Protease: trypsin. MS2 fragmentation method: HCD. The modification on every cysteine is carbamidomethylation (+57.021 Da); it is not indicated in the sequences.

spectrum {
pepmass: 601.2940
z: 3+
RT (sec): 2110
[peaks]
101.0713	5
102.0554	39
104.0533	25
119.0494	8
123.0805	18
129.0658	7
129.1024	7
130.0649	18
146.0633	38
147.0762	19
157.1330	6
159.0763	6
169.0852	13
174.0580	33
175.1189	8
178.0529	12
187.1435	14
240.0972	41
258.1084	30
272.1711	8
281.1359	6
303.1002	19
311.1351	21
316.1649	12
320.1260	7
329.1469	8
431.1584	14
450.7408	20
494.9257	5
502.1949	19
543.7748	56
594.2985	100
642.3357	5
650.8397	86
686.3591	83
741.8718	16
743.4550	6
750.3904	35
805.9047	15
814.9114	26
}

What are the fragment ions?
immonium Q 101.0713; immonium E 102.0554; immonium M 104.0533; a1 146.0633; internal TG 159.0763; b1 174.0580; y1 175.1189; internal EQ-H2O 240.0972; internal EQ 258.1084; y2 272.1711; b2 303.1002; internal EQA-H2O 311.1351; internal EQA 329.1469; b3 431.1584; y7++ 450.7408; b4 502.1949; y9++ 543.7748; y10++ 594.2985; y11++ 650.8397; y12++ 686.3591; y13-NH3++ 741.8718; y13++ 750.3904; y14-H2O++ 805.9047; y14++ 814.9114

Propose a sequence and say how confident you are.
(+42.01)-MEQALTGEAQSRWPR
Estimated confidence: confident, 99%

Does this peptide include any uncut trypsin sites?
n = 1; after R12.

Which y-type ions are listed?
y1, y2, y7, y9, y10, y11, y12, y13 and y14.

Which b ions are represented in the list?
b1, b2, b3 and b4.

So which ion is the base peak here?
The ion observed at m/z 594.2985 is y10++. It represents the last 10 residues (TGEAQSRWPR), charge 2+.